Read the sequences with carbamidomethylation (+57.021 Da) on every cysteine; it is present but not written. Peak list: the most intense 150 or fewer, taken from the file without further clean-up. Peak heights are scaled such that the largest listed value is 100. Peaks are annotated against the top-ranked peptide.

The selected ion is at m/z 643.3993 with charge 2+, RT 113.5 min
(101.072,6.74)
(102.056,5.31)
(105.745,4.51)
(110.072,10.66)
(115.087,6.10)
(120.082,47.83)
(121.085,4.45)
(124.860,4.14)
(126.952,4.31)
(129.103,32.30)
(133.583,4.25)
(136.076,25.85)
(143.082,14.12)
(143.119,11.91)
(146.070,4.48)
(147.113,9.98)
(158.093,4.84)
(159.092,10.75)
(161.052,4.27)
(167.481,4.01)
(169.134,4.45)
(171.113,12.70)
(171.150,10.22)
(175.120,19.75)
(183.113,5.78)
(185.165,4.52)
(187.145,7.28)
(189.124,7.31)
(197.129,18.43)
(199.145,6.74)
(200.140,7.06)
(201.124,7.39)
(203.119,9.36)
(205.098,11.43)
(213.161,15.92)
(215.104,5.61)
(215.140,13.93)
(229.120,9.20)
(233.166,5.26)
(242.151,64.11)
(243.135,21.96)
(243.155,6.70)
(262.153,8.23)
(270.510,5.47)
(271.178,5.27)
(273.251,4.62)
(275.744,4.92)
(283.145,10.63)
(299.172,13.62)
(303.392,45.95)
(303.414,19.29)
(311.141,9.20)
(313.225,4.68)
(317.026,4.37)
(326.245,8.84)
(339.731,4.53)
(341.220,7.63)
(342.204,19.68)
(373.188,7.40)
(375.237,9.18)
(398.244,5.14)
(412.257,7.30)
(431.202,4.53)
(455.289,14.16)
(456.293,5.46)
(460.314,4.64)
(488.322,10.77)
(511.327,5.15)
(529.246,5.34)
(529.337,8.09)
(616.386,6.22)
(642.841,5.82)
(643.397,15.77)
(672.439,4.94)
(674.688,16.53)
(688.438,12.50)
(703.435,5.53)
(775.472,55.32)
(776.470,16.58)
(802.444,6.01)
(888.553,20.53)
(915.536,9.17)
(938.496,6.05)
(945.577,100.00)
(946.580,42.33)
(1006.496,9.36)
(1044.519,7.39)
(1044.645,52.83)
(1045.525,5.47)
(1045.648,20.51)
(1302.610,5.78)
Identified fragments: 175.120 (y1), 262.153 (y2), 375.237 (y3), 488.322 (y4), 688.438 (y6), 775.472 (y7), 888.553 (y8), 945.577 (y9), 1044.645 (y10), 143.082 (b2), 242.151 (b3), 341.220 (b4), 398.244 (b5), 511.327 (b6), 158.093 (y1-17), 115.087 (a2), 313.225 (a4), 643.397 (precursor^2), 326.245 (int(VIL)), 243.155 (b3 isotope), 776.470 (y7 isotope), 946.580 (y9 isotope), 1045.648 (y10 isotope)
Call: AAVVGISTVILSR
Chance of being right: 99%
Molecular formula: C57H104N16O17 | Precursor error: +5.8 ppm | Share of listed intensity explained: 43% | Bond coverage: 10 of 12 | From protein: Sideroflexin-1-3 (Sfxn1-3, Q9VN13) | Residues: 220-232 | Precursor neutral mass: 1284.784 Da

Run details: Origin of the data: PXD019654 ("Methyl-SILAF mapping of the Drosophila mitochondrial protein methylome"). The sample under study is from Drosophila melanogaster. Digested with trypsin. Fragmented by HCD.